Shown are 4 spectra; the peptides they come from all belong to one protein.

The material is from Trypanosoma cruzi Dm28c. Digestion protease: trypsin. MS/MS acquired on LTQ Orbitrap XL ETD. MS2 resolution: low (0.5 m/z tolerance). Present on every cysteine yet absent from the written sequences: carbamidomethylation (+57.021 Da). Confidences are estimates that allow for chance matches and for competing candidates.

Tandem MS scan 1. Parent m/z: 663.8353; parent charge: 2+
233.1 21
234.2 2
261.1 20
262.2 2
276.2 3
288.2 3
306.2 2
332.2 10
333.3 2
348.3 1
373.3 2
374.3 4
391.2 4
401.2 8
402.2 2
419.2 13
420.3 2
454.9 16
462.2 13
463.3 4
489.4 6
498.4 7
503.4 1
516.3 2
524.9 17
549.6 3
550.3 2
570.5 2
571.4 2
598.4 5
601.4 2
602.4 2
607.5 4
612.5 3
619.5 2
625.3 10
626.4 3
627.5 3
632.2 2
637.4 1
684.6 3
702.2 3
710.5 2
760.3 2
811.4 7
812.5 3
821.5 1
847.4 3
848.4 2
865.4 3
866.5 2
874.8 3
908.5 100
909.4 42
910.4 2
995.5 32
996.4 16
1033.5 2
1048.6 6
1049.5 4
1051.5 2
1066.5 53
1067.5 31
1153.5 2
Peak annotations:
- 276.2: y2 +TR
- 462.2: y3 +W
- 625.3: y4 +Y
- 811.4: y5 +W
- 908.5: y6 +P
- 454.9: y6 2+
- 995.5: y7 +S
- 1066.5: y8 +A
- 261.1: b2 +LF
- 332.2: b3 +A
- 419.2: b4 +S
- 516.3: b5 +P
- 865.4: b7 +WY
- 1051.5: b8 +W
- 1048.6: y8-H2O
- 524.9: y8-H2O 2+
- 401.2: b4-H2O
- 847.4: b7-H2O
- 1033.5: b8-H2O
- 233.1: a2
- 391.2: a4
- 402.2: b4-H2O iso1
- 420.3: b4 iso1
- 463.3: y3 iso1
- 626.4: y4 iso1
- 812.5: y5 iso1
- 848.4: b7-H2O iso1
- 866.5: b7 iso1
- 909.4: y6 iso1
- 996.4: y7 iso1
- 1067.5: y8 iso1
Possible identities:
* LFASPWYWTR - 0.99

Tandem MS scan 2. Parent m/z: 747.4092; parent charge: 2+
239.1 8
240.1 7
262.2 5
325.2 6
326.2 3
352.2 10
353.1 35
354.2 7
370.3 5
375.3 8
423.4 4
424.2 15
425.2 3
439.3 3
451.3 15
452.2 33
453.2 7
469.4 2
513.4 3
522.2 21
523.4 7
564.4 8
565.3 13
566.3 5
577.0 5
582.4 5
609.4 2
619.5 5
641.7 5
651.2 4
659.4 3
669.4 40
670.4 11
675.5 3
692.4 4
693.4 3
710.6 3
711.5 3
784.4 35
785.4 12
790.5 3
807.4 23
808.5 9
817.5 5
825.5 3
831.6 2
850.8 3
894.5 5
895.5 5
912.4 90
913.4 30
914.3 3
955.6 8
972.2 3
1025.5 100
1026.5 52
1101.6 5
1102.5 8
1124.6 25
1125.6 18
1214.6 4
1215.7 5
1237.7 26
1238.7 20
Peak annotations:
- 262.2: y2 +SR
- 375.3: y3 +I
- 522.2: y4 +F
- 669.4: y5 +F
- 784.4: y6 +D
- 912.4: y7 +Q
- 1025.5: y8 +I
- 513.4: y8 2+
- 1124.6: y9 +V
- 1237.7: y10 +L
- 619.5: y10 2+
- 370.3: b3 +QQL
- 469.4: b4 +V
- 582.4: b5 +I
- 825.5: b7 +QD
- 894.5: y7-H2O
- 895.5: y7-NH3
- 239.1: b2-H2O
- 352.2: b3-H2O
- 353.1: b3-NH3
- 451.3: b4-H2O
- 452.2: b4-NH3
- 564.4: b5-H2O
- 565.3: b5-NH3
- 692.4: b6-H2O
- 807.4: b7-H2O
- 955.6: b8-NH3
- 1101.6: b9-H2O
- 1102.5: b9-NH3
- 1214.6: b10-H2O
- 1215.7: b10-NH3
- 354.2: b3-NH3 iso1
- 453.2: b4-NH3 iso1
- 523.4: y4 iso1
- 566.3: b5-NH3 iso1
- 670.4: y5 iso1
- 785.4: y6 iso1
- 808.5: b7-H2O iso1
- 913.4: y7 iso1
- 1026.5: y8 iso1
- 1125.6: y9 iso1
- 1238.7: y10 iso1
Possible identities:
* QQLVIQDFFISR - 0.99

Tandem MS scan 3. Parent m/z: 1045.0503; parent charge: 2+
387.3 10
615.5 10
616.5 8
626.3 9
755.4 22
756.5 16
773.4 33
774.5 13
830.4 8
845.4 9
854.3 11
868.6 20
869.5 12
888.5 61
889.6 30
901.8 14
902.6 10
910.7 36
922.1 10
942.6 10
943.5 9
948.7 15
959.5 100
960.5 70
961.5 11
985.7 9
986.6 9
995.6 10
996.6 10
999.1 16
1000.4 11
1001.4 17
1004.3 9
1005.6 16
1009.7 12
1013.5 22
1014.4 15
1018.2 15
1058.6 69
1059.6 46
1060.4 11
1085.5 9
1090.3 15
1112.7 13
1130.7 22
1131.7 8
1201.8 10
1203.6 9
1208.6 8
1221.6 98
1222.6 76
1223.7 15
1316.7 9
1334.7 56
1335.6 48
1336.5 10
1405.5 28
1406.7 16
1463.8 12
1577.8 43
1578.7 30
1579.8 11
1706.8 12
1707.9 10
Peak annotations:
- 387.3: y3 +LVR
- 615.5: y5 +NN
- 773.4: y7 +SA
- 888.5: y8 +D
- 959.5: y9 +A
- 1058.6: y10 +V
- 1221.6: y11 +Y
- 1334.7: y12 +L
- 1577.8: y15 +DGA
- 1706.8: y16 +E
- 910.7: y17 2+ +L
- 1009.7: y19 2+ +VV
- 755.4: b8
- 868.6: b9 +L
- 1130.7: b11 +YV
- 1201.8: b12 +A
- 1316.7: b13 +D
- 1203.6: y11-H2O
- 1013.5: b10-H2O
- 1112.7: b11-H2O
- 774.5: y7 iso1
- 869.5: b9 iso1
- 889.6: y8 iso1
- 960.5: y9 iso1
- 1014.4: b10-H2O iso1
- 1059.6: y10 iso1
- 1131.7: b11 iso1
- 1222.6: y11 iso1
- 1335.6: y12 iso1
- 1578.7: y15 iso1
- 1707.9: y16 iso1
Possible identities:
* AVVLEDGALYVADSANNLVR - 0.99

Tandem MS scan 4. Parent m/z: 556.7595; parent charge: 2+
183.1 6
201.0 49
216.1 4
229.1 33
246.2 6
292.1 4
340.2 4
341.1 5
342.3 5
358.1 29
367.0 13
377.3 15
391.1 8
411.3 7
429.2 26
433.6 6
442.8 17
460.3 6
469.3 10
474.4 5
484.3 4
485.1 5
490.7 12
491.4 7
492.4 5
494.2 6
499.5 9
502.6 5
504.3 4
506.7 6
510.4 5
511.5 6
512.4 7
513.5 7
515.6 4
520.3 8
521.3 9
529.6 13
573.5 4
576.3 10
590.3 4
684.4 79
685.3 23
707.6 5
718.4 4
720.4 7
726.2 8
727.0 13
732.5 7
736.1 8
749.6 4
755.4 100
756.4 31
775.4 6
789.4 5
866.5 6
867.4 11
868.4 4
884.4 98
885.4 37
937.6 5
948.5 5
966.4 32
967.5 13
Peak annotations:
- 246.2: y2 +VK
- 377.3: y3 +M
- 684.4: y5 +FC
- 755.4: y6 +A
- 884.4: y7 +E
- 442.8: y7 2+
- 499.5: y8 2+ +L
- 229.1: b2 +DL
- 358.1: b3 +E
- 429.2: b4 +A
- 576.3: b5 +F
- 867.4: b7 +CM
- 966.4: b8 +V
- 520.3: y4-NH3
- 866.5: y7-H2O
- 340.2: b3-H2O
- 411.3: b4-H2O
- 718.4: b6-H2O
- 201.0: a2
- 685.3: y5 iso1
- 756.4: y6 iso1
- 868.4: b7 iso1
- 885.4: y7 iso1
- 967.5: b8 iso1
Possible identities:
* DLEAFCMVK - 0.99

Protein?
Flagellum-adhesion glycoprotein (TCDM_03244, V5BP43).

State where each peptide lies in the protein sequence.
QQLVIQDFFISR (39-50), AVVLEDGALYVADSANNLVR (131-150), LFASPWYWTR (481-490), DLEAFCMVK (504-512).

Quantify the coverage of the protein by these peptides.
They cover 9% of the protein, 51 of its 578 residues.